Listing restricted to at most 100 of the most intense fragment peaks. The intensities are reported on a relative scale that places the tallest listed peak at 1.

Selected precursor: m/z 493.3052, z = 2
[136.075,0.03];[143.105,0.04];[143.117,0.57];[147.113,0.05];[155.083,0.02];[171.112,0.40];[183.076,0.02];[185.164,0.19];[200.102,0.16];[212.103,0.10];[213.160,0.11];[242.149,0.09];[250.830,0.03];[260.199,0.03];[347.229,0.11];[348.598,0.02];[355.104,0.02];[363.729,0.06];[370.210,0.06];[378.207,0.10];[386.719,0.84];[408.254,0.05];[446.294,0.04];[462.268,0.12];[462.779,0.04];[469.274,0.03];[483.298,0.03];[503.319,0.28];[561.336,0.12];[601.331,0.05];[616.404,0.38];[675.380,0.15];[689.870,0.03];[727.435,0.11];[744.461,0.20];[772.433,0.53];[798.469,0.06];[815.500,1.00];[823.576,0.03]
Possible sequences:
1. AVAQLGVSLK, firm, 99%
Modified residues: none; Molecular formula: C44H80N12O13; Monoisotopic mass: 984.5968 Da; Precursor mass error: -0.9 ppm; Intensity explained: 58%; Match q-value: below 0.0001; Protein match: Acetyl-coenzyme A synthetase (acsA3, A0A0D8FSF9); Organism: Ferrimicrobium acidiphilum; Residues the ladder does not order: A1-V2
Peak labels:
a(2) 143.117
y(1) 147.113
b(2) 171.112
int. AQ 200.102
b(3) 242.149
y(2) 260.199
y(3) 347.229
y(7)-18(2+) 363.729
b(4) 370.210
y(8)(2+) 408.254
y(4) 446.294
b(5) 483.298
y(5) 503.319
y(6) 616.404
y(7)-17 727.435
y(7) 744.461
y(8)-17 798.469
y(8) 815.500

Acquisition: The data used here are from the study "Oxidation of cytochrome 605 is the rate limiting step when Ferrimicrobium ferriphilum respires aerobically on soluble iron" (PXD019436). The material is from Ferrimicrobium acidiphilum DSM 19497. Recorded for this sample: strain: DSM 19497; material: cells. Protease: trypsin. Spectra were recorded on Orbitrap Fusion using HCD fragmentation.